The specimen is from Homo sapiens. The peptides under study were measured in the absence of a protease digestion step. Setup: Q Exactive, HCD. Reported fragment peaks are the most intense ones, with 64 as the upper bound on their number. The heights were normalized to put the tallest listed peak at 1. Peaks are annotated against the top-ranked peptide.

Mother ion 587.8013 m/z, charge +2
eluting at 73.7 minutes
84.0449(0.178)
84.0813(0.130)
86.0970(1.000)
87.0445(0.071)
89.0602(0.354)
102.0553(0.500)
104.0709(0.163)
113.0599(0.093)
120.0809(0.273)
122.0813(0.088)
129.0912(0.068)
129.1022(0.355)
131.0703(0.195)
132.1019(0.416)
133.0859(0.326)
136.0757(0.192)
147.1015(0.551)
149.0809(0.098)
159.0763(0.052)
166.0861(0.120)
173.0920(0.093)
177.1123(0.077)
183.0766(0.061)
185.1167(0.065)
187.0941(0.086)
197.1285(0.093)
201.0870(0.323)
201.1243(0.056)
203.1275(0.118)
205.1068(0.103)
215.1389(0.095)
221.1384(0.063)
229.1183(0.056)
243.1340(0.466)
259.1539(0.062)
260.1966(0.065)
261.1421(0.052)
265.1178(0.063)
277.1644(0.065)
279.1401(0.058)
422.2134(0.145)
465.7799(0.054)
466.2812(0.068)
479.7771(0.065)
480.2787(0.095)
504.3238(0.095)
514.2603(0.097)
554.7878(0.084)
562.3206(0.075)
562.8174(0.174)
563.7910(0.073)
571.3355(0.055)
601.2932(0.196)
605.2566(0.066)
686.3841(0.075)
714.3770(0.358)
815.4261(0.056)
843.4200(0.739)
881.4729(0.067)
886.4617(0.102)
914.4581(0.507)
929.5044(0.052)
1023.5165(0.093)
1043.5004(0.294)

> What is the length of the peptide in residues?
The peptide has 10 residues.

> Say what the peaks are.
y1+ +L at 132.1019; y2+ +E at 261.1421; b4+ at 514.2603; b5+ +S at 601.2932; b6+ +I at 714.3770; b7+ +E at 843.4200; b7++ at 422.2134; b8+ +A at 914.4581; b9+ +E at 1043.5004; y2-H2O+ at 243.1340; a6+ at 686.3841; a7+ at 815.4261; a8+ at 886.4617; immonium E-H2O at 84.0449; immonium L/I at 86.0970; immonium E at 102.0553

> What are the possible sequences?
RELDSIEAEL
Match confidence: almost certain
Also possible: none

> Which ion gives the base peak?
That peak, m/z 86.0970, is immonium L/I: the immonium ion of leucine or isoleucine.

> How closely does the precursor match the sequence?
The expected m/z is 587.8011, making the error +0.3 ppm.